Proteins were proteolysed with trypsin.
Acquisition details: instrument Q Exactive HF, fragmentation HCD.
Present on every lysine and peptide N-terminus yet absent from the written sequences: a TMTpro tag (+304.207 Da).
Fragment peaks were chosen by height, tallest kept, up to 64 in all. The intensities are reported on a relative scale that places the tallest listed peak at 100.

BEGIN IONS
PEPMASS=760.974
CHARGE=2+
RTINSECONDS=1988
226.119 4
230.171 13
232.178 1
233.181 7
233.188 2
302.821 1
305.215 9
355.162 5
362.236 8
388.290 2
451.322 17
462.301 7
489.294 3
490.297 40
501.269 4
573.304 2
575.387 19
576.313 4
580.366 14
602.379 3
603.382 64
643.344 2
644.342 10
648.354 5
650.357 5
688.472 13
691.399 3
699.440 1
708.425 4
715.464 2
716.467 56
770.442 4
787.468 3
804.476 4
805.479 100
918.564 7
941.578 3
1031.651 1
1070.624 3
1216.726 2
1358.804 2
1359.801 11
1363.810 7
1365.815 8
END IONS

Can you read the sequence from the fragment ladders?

Converting the precursor at m/z 760.974 (2+) to neutral mass gives 1519.933 Da.

y fragments, read from the C-terminus, starting with one water and one proton (19.018):
y1 451.322: +432.304 = K(+304.21)
y2 580.366: +129.044 = E
y3 708.425: +128.059 = Q
y4 805.479: +97.054 = P
y5 918.564: +113.085 = L/I
y6 1031.651: +113.087 = L/I
Gap between the last y ion and the whole peptide (MH+): 489.29 = maybe A + N, or G + Q, after taking off the terminal +304.21; order not shown

b ions in order from the N-terminus, measured from a proton (1.007):
b1 362.236: +361.229 = G with the terminal +304.21
b2 490.297: +128.061 = Q
b3 603.382: +113.085 = L/I
b4 716.467: +113.085 = L/I
b6 941.578: +225.111 = maybe P + Q; order not shown
b7 1070.624: +129.046 = E
Going from the last b ion to the whole peptide (MH+ minus water): 432.31 = K(+304.21)

GQLLPQEK matches; calculated mass 1519.922 Da. These steps cannot tell L from I.

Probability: 99%
Labelled peaks:
226.119 PQ internal
305.215 cleaved tag
355.162 PQE internal
362.236 b1
451.322 y1
462.301 a2
490.297 b2
575.387 a3
580.366 y2
603.382 b3
688.472 a4
691.399 y3-NH3
699.440 b4-NH3
708.425 y3
716.467 b4
787.468 y4-H2O
805.479 y4
918.564 y5
941.578 b6
1031.651 y6
1070.624 b7